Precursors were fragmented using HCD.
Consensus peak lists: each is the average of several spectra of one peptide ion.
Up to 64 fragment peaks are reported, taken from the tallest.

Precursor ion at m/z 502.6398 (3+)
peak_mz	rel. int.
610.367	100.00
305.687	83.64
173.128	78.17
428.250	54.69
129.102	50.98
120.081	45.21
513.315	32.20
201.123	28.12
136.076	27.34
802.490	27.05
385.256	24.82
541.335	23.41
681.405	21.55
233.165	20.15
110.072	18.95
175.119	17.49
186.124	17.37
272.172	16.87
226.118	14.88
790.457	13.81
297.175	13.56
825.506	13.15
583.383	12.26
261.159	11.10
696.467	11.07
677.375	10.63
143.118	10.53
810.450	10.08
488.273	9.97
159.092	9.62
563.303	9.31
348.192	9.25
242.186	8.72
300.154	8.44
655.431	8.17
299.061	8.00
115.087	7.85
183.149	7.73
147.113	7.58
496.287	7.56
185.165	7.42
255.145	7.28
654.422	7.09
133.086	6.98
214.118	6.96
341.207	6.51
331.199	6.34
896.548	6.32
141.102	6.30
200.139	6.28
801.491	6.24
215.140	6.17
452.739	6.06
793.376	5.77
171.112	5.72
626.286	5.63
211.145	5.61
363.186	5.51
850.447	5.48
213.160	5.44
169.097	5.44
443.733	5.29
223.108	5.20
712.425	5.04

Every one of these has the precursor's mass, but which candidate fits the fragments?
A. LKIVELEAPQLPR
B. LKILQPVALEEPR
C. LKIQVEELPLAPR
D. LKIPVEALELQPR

Candidate A: LKIVELEAPQLPR. Compare the matched b and y ions: 14 for A, 3 for B, 3 for C and 4 for D.

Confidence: 99%
Assigned peaks:
ion	m/z
y1+	175.119
y2+	272.172
y3+	385.256
y4+	513.315
y5+	610.367
y5++	305.687
y6+	681.405
y6++	341.207
y7+	810.450
b2+	242.186
b5+	583.383
b6+	696.467
b7+	825.506
b8+	896.548
y2-NH3+	255.145
y4-NH3+	496.287
y5-NH3++	297.175